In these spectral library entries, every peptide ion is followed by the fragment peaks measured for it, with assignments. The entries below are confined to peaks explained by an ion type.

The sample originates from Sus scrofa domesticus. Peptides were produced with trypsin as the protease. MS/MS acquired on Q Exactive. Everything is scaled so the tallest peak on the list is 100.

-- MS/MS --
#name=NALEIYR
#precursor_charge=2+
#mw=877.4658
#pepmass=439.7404
m/z | intensidad | asignación
102.055 | 15 | immonium E
136.076 | 100 | immonium Y
158.092 | 51 | a2
175.119 | 48 | y1
186.087 | 18 | b2
282.144 | 9 | b3-17
299.171 | 12 | b3
321.154 | 13 | y2-17
338.181 | 11 | y2
451.265 | 23 | y3
562.296 | 10 | y4-18
580.309 | 40 | y4
693.389 | 39 | y5
Conf.: confident, 99%